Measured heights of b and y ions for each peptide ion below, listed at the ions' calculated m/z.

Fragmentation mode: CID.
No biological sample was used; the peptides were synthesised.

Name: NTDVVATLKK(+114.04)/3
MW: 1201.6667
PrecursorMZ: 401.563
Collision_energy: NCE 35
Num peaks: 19
216.098 45 b2
251.671 3 y3(2+)
261.156 9 y1
302.195 22 y4(2+)
331.125 5 b3
337.713 17 y5(2+)
387.248 23 y6(2+)
389.251 2 y2
430.193 6 b4
436.782 28 y7(2+)
471.766 2 b9(2+)
494.295 100 y8(2+)
502.335 18 y3
529.262 6 b5
544.819 65 y9(2+)
600.299 4 b6
603.382 21 y4
674.420 22 y5
773.488 8 y6

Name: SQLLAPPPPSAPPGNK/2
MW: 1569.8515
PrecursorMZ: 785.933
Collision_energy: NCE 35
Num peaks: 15
329.182 3 b3
384.206 2 y8(2+)
442.266 3 b4
512.283 7 y5
513.303 29 b5
565.304 2 y12(2+)
610.356 2 b6
678.388 1 y14(2+)
767.405 1 y8
864.457 1 y9
961.510 4 y10
1058.563 100 y11
1059.583 51 b11
1129.600 9 y12
1242.684 1 y13

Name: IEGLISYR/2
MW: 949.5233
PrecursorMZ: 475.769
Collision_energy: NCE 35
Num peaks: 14
175.119 2 y1
243.134 33 b2
300.155 10 b3
338.182 4 y2
413.239 25 b4
419.227 5 y7(2+)
425.214 31 y3
526.324 12 b5
538.298 44 y4
613.356 2 b6
651.382 4 y5
708.404 100 y6
776.419 2 b7
837.446 8 y7

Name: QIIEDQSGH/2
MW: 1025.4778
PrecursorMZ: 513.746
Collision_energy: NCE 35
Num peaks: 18
156.077 3 y1
213.098 6 y2
214.598 14 y4(2+)
242.150 16 b2
300.130 29 y3
336.633 3 y6(2+)
355.234 7 b3
393.175 96 y7(2+)
428.189 26 y4
449.717 2 y8(2+)
484.277 5 b4
543.216 75 y5
599.304 6 b5
672.258 100 y6
727.362 2 b6
785.342 66 y7
814.394 1 b7
898.427 1 y8

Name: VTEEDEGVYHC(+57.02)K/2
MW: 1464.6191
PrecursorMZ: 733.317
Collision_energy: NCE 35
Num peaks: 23
307.143 28 y2
330.166 1 b3
444.202 34 y3
446.703 3 y7(2+)
459.209 8 b4
504.216 5 y8(2+)
568.737 12 y9(2+)
574.235 29 b5
607.266 86 y4
633.259 84 y10(2+)
683.783 100 y11(2+)
703.278 12 b6
706.334 18 y5
760.300 8 b7
763.356 71 y6
859.368 18 b8
892.398 72 y7
1007.425 43 y8
1022.431 12 b9
1136.468 29 y9
1159.490 33 b10
1265.510 26 y10
1319.521 10 b11

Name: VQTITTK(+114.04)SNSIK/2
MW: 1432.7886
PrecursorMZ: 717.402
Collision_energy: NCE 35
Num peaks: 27
228.134 14 b2
260.197 2 y2
329.182 16 b3
347.229 5 y3
395.725 5 y6(2+)
442.266 5 b4
443.753 2 b7(2+)
446.248 1 y7(2+)
461.272 9 y4
496.772 11 y8(2+)
543.314 3 b5
544.291 2 b9(2+)
548.304 32 y5
553.314 2 y9(2+)
603.838 37 y10(2+)
644.361 5 b6
667.867 7 y11(2+)
790.442 24 y6
886.499 12 b7
891.489 36 y7
973.531 5 b8
992.537 100 y8
1087.574 4 b9
1105.621 30 y9
1174.606 4 b10
1206.669 65 y10
1287.690 9 b11